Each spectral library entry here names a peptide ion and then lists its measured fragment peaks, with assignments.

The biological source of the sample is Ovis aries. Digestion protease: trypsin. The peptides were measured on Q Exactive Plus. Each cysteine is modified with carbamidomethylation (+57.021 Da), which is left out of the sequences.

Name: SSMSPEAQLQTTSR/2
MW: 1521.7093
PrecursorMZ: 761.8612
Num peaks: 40
129.066 4
147.076 8 a2+
157.097 5 SP-CO internal
175.071 16 b2+
175.119 8 y1+
185.092 7 SP internal
191.085 8 SM-CO internal
199.108 15 PE-CO internal
219.080 17 SM internal
227.102 24 PE internal
262.151 6 y2+
288.101 31 b3-H2O+
296.124 4 SPE-H2O internal
298.140 14 PEA internal
306.112 13 b3+
314.134 8 SPE internal
348.121 4
363.198 10 y3+
375.133 9 b4-H2O+
385.172 4 SPEA internal
393.143 11 b4+
426.197 11 PEAQ internal
464.247 23 y4+
513.229 4
539.280 5 PEAQL internal
556.788 4 y10-H2O++
557.283 5 y10-NH3++
565.793 27 y10++
575.280 4 y5-NH3+
592.304 30 y5+
705.388 36 y6+
816.422 5 y7-NH3+
833.446 31 y7+
887.459 4 y8-NH3+
904.483 50 y8+
1033.526 21 y9+
1112.569 4 y10-H2O+
1113.559 6 y10-NH3+
1130.579 100 y10+
1217.612 23 y11+
Probability correct: 0.99

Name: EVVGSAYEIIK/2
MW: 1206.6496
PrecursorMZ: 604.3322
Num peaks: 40
84.045 7 imm E-H2O
84.081 8 imm K-NH3
86.097 27 imm L/I
102.055 10 a1+
110.072 8
120.081 8
129.102 12 y1-H2O+
130.086 7 y1-NH3+
136.076 11 imm Y
147.113 14 y1+
156.102 6
157.097 8 VG internal
175.119 5
183.113 34
185.165 5
201.123 100 a2+
211.107 14 b2-H2O+
229.118 35 b2+
235.107 5 AY internal
260.197 12 y2+
293.113 10 YE internal
310.176 8 b3-H2O+
364.150 8 AYE internal
373.280 12 y3+
406.196 9 YEI internal
451.182 8 SAYE internal
477.234 5 AYEI internal
490.192 7
502.323 9 y4+
508.202 10
593.288 5
607.270 5
621.286 10
665.386 11 y5+
720.351 5
736.422 9 y6+
823.454 9 y7+
862.466 5 y8-H2O+
880.476 35 y8+
979.545 14 y9+
Probability correct: 0.99